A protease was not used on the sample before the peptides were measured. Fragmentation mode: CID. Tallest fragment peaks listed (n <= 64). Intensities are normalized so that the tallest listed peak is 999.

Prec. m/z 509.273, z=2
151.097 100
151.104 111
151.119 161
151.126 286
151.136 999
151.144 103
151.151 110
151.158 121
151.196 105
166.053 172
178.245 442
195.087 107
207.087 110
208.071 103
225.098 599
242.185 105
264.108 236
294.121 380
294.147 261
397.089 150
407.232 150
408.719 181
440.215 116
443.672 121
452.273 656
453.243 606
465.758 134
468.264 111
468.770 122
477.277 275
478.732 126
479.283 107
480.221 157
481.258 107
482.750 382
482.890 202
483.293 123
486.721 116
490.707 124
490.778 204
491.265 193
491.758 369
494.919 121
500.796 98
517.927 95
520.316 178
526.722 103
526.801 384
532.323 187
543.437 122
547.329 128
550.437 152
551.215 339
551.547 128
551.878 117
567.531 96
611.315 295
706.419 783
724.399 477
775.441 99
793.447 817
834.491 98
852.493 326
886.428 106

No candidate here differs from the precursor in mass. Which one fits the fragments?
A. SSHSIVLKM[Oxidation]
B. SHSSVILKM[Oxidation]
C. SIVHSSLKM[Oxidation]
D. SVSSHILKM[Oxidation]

B, that is, SHSSVILKM[Oxidation].

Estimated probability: 0.99
Peak annotations: 166.053 -> y1; 294.147 -> y2; 407.232 -> y3; 520.316 -> y4; 706.419 -> y6; 793.447 -> y7; 465.758 -> y8^2; 225.098 -> b2; 611.315 -> b6; 724.399 -> b7; 852.493 -> b8; 775.441 -> y7-H2O; 207.087 -> b2-H2O; 294.121 -> b3-H2O; 480.221 -> b5-H2O; 477.277 -> parent-CH4SO^2